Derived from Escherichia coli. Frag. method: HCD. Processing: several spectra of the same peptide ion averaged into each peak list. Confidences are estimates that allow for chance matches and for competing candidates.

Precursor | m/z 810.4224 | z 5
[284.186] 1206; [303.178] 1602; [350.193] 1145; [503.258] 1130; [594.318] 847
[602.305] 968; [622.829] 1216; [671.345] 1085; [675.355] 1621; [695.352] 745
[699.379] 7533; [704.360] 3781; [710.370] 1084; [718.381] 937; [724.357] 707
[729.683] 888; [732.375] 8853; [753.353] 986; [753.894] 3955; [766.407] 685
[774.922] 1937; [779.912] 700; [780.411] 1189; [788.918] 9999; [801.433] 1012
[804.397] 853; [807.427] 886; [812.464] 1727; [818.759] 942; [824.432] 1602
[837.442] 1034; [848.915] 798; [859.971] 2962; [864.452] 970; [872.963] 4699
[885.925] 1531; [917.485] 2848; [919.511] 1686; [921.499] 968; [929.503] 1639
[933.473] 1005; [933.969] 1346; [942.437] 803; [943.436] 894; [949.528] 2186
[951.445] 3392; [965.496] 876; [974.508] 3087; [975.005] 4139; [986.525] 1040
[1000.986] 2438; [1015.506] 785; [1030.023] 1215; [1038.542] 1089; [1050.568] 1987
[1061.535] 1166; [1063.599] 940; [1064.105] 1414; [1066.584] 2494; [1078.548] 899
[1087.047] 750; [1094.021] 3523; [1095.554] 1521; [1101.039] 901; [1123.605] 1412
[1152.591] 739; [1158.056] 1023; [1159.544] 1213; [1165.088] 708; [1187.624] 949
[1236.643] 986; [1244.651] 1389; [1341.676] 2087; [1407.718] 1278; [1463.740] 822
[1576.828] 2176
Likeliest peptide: LFLTHGHLFGPENLPALNQN[+0.9840]DVLVYGHTHLPVAEQR
Certainty: low
Not ruled out: LFLTHGHLFGPENLPALN[+0.9840]QNDVLVYGHTHLPVAEQR [low]
Taxon: Escherichia coli
Fragment annotation, assuming the first: {"y2": 303.178, "y6^2": 350.193, "y4": 503.258, "y10^2": 594.318, "y11^2": 622.829, "b12^2": 675.355, "y12-H2O^2": 695.352, "y6": 699.379, "y12^2": 704.360, "b13^2": 732.375, "y13^2": 753.894, "b14-H2O^2": 779.912, "b14-NH3^2": 780.411, "b14^2": 788.918, "y14-H2O^2": 801.433, "y7": 812.464, "b15^2": 837.442, "y15^2": 859.971, "b16-NH3^2": 864.452, "b16^2": 872.963, "y16^2": 917.485, "b8": 919.511, "b17^2": 929.503, "y8": 949.528, "y17^2": 975.005, "b18^2": 986.525, "y18-H2O^2": 1030.023, "y9": 1050.568, "b9": 1066.584, "y19-H2O^2": 1087.047, "b10": 1123.605, "y20^2": 1152.591, "y10": 1187.624, "y22^2": 1236.643, "y11": 1244.651, "y24-NH3^2": 1341.676, "y12": 1407.718, "b13": 1463.740, "b14": 1576.828}